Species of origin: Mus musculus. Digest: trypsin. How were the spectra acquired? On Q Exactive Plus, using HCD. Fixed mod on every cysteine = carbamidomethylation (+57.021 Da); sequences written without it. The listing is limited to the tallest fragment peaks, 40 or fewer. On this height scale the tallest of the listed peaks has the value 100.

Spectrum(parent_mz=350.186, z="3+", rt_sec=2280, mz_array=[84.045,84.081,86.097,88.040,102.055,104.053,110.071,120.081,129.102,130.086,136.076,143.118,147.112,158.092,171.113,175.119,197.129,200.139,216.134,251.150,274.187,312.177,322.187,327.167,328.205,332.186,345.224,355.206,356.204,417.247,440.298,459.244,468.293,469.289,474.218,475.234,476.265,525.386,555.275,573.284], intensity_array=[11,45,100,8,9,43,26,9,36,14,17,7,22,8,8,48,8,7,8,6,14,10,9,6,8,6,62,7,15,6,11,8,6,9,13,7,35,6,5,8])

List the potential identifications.
SKEEVMAVR
Confidence: 0.99

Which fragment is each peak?
345.224 -> y3 | 175.119 -> y1 | 84.081 -> imm(K-17) | 104.053 -> imm(M) | 476.265 -> y4 | 274.187 -> y2 | 474.218 -> b4 | 84.045 -> imm(E-18) | 102.055 -> imm(E) | 573.284 -> b5 | 216.134 -> b2 | 158.092 -> y1-17 | 327.167 -> b3-18 | 555.275 -> b5-18

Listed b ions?
b2, b4 and b5.

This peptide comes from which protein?
Ecotropic viral integration site 5 like (Evi5l, H3BKQ3), residues 650 to 658.

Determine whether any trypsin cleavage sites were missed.
Count: 1. Location: after K2.